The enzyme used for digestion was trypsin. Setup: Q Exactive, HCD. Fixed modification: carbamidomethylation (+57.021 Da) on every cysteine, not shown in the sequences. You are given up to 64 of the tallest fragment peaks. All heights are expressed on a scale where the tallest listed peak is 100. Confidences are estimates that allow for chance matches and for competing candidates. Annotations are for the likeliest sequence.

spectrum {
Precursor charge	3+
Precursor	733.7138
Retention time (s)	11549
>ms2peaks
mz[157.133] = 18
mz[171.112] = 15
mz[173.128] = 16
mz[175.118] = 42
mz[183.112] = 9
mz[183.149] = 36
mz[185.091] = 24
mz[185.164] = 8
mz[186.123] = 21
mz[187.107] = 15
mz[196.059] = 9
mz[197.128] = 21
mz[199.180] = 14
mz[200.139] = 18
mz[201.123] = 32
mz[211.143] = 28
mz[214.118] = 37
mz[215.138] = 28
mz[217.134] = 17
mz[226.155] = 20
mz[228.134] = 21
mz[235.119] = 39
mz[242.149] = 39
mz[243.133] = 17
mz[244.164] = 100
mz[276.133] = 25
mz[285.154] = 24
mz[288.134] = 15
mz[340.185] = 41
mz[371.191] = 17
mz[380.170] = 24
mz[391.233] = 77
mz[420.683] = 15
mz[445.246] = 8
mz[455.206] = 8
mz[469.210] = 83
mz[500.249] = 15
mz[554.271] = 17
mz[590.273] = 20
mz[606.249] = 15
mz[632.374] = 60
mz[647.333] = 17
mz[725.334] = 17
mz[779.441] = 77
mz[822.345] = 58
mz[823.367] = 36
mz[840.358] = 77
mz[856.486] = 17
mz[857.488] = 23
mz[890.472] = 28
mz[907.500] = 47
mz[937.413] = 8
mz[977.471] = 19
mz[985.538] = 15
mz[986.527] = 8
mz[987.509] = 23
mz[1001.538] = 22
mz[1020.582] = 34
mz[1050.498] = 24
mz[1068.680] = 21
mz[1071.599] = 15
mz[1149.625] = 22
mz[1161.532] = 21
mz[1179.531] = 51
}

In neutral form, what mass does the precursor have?
From (m/z − 1.00728) × 3 we get 2198.120 Da.

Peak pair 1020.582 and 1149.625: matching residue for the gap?
That is a gap of 129.043, so it matches glutamate (E) (residue mass 129.043).

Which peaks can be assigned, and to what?
- 244.164: y2
- 391.233: y3
- 632.374: y6
- 779.441: y7
- 907.500: y8
- 1020.582: y9
- 1149.625: y10
- 235.119: b2
- 455.206: b4
- 554.271: b5
- 725.334: b7
- 840.358: b8
- 420.683: b8 2+
- 937.413: b9
- 469.210: b9 2+
- 1050.498: b10
- 1179.531: b11
- 590.273: b11 2+
- 226.155: y2-H2O
- 890.472: y8-NH3
- 380.170: b3-H2O
- 822.345: b8-H2O
- 1161.532: b11-H2O
- 183.149: PL-CO internal
- 211.143: PL internal
- 214.118: GVG internal
- 215.138: LE-CO internal
- 242.149: IQ internal
- 243.133: LE internal
- 276.133: QF internal
- 340.185: PLE internal
- 371.191: EIQ internal

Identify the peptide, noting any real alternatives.
HPYGVGNDPLEIQFGAIFPK
Assignment confidence: 99%
Other possibilities: none close

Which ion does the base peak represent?
The ion at m/z 244.164 is y2, corresponding to the last 2 residues (PK), charge 1+.

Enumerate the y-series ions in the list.
y2, y3, y6, y7, y8, y9 and y10.

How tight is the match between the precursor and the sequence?
Expected m/z 733.7126; deviation +1.6 ppm.